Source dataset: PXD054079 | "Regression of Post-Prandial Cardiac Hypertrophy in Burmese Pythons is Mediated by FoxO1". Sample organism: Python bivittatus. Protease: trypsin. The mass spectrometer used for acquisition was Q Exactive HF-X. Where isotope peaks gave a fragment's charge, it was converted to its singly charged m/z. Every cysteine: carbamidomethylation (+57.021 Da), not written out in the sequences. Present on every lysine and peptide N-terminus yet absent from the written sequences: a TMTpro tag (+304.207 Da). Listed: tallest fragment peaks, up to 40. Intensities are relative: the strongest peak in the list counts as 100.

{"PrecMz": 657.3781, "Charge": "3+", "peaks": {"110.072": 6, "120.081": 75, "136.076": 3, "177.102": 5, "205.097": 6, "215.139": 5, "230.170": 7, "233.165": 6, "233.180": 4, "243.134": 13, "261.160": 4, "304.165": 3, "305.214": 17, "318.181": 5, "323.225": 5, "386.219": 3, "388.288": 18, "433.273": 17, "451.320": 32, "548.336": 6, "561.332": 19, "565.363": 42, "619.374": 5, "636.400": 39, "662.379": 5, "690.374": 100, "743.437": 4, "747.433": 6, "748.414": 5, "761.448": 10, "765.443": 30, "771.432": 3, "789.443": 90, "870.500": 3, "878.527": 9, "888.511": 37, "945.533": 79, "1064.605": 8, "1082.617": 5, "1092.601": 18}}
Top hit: QQEVVGFLEANK, 0.99
Modified residues: only the fixed ones; Bonds covered: 11 of 11; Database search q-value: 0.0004; Protein match: SH3 domain-binding glutamic acid-rich-like protein (LOC103054907, A0A9F2WED8); Protein positions: 20-31; Species: Python bivittatus; Order not shown by the fragments: none
Peaks accounted for: 120.081 -> immonium F, 177.102 -> int. GF-CO, 205.097 -> int. GF, 215.139 -> int. LE-CO, 233.165 -> int. FL-CO, 243.134 -> int. LE, 261.160 -> int. FL, 304.165 -> int. VGF, 305.214 -> whole tag, 318.181 -> int. GFL, 433.273 -> b1, 451.320 -> y1, 548.336 -> y2-NH3, 561.332 -> b2, 565.363 -> y2, 619.374 -> y3-NH3, 636.400 -> y3, 662.379 -> a3, 690.374 -> b3, 747.433 -> y4-H2O, 748.414 -> y4-NH3, 761.448 -> a4, 765.443 -> y4, 771.432 -> b4-H2O, 789.443 -> b4, 870.500 -> b5-H2O, 878.527 -> y5, 888.511 -> b5, 945.533 -> b6, 1064.605 -> y7-H2O, 1082.617 -> y7, 1092.601 -> b7